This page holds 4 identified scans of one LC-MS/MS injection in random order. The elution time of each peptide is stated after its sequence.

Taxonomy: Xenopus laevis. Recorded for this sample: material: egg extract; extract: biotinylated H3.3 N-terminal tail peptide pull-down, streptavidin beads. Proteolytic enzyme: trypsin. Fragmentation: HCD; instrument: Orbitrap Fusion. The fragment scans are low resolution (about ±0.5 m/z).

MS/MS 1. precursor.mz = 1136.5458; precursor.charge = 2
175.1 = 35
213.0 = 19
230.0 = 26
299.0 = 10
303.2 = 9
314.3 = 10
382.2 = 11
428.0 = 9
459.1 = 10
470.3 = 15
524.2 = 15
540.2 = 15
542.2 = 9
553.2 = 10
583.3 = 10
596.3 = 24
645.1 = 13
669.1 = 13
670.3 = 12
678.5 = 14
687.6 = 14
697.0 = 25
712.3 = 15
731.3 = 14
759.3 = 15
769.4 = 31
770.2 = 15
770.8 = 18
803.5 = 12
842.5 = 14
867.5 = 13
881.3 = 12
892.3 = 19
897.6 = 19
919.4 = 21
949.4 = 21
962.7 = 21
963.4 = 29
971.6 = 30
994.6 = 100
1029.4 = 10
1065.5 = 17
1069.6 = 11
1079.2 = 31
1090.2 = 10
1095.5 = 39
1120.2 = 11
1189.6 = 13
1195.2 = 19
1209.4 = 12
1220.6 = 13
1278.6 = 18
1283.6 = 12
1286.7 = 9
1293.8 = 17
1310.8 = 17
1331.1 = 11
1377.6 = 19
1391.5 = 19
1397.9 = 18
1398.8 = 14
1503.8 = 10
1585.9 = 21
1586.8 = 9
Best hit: NDTPSATSTSTNTPQPVNNAVR
Certainty: near certain, 99%
Ions assigned: y1 = 175.1 | b2-NH3 = 213.0 | b2 = 230.0 | a3 = 303.2 | b4 = 428.0 | y4 = 459.1 | y7 = 769.4 | y8 = 897.6 | y19++ = 971.6 | y9 = 994.6 | y10 = 1095.5 | y11 = 1209.4 | b13 = 1278.6 | y12 = 1310.8 | y13 = 1397.9 | y13 M+1 = 1398.8 | b15 = 1503.8 | y15 = 1585.9 | y15 M+1 = 1586.8
Elution time: 26.7 minutes

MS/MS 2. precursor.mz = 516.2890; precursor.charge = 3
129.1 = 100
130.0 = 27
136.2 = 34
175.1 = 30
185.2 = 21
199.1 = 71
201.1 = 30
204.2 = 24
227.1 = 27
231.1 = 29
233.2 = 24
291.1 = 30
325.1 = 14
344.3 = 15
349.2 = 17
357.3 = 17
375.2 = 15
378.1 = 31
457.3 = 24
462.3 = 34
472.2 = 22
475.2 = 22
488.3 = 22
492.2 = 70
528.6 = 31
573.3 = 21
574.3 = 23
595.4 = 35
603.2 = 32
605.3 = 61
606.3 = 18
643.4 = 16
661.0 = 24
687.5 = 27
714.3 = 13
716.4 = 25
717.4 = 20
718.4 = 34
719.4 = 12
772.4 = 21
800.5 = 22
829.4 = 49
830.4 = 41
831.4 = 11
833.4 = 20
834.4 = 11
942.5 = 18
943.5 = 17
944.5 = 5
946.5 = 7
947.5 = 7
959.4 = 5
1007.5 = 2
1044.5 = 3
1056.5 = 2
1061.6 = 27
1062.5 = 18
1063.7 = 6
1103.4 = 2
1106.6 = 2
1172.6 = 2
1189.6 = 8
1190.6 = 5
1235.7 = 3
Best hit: ILMKDIDILNSSGK
Certainty: near certain, 99%
Ions assigned: y1-H2O = 129.1 | a2 = 199.1 | y2 = 204.2 | b2 = 227.1 | y3 = 291.1 | y4 = 378.1 | b8++ = 472.2 | y5-NH3 = 475.2 | y5 = 492.2 | b9++ = 528.6 | a5 = 573.3 | y11++ = 595.4 | y6 = 605.3 | y6 M+1 = 606.3 | y12++ = 661.0 | b6 = 714.3 | y7 = 718.4 | y7 M+1 = 719.4 | b7 = 829.4 | y8 = 833.4 | y8 M+1 = 834.4 | b8 = 942.5 | y9 = 946.5 | y10-NH3 = 1044.5 | y10 = 1061.6 | y10 M+1 = 1062.5 | y11 = 1189.6 | y11 M+1 = 1190.6
Elution time: 54.9 minutes

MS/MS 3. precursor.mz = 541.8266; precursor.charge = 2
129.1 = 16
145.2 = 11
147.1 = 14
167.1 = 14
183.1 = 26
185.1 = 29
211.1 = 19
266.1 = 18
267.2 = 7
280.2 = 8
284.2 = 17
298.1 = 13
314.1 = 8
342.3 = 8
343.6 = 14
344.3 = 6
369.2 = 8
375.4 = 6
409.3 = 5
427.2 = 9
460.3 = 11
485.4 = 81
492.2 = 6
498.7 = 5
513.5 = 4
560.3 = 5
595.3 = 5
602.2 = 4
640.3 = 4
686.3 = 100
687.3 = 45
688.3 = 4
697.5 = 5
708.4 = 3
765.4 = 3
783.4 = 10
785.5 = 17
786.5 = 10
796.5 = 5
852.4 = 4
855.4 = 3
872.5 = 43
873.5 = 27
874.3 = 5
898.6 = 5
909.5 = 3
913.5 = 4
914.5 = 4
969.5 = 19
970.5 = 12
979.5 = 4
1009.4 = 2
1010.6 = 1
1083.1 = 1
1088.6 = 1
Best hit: LPSVPESLLK
Certainty: near certain, 99%
Ions assigned: y1-H2O = 129.1 | y1 = 147.1 | a2 = 183.1 | b2 = 211.1 | b3-H2O = 280.2 | b3 = 298.1 | y6++ = 343.6 | a4 = 369.2 | y4 = 460.3 | y9++ = 485.4 | a6 = 595.3 | y6 = 686.3 | y6 M+1 = 687.3 | y7 = 785.5 | y7 M+1 = 786.5 | y8-NH3 = 855.4 | y8 = 872.5 | y8 M+1 = 873.5 | y9 = 969.5 | y9 M+1 = 970.5
Elution time: 59.1 minutes

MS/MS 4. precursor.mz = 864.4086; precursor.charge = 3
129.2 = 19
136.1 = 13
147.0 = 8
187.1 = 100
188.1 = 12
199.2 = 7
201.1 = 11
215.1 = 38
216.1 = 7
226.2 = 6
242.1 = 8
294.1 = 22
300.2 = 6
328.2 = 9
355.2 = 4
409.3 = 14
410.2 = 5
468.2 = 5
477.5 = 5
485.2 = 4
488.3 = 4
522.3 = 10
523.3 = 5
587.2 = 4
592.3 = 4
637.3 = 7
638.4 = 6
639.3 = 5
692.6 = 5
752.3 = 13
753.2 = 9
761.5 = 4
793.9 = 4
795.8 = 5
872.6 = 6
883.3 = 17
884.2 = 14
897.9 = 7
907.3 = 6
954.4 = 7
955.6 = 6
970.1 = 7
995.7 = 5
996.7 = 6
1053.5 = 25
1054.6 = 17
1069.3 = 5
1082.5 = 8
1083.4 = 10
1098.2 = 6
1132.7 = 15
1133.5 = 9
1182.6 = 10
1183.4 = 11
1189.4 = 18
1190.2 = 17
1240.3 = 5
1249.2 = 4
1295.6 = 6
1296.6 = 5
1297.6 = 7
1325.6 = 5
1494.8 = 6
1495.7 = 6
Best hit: TILSANNDHMAQIEGLMDDIDFK
Certainty: near certain, 99%
Ions assigned: y1-H2O = 129.2 | a2 = 187.1 | b2 = 215.1 | y2 = 294.1 | a3 = 300.2 | b3 = 328.2 | y3 = 409.3 | y3 M+1 = 410.2 | b5-H2O = 468.2 | y4 = 522.3 | y5 = 637.3 | y6 = 752.3 | y7 = 883.3 | y17++ = 996.7 | y9 = 1053.5 | y9 M+1 = 1054.6 | b20-H2O++ or b20-NH3++ = 1083.4 | y20++ = 1132.7 | y10 = 1182.6 | y21++ = 1189.4 | y11 = 1295.6 | y13 = 1494.8 | y13 M+1 = 1495.7
Elution time: 92.1 minutes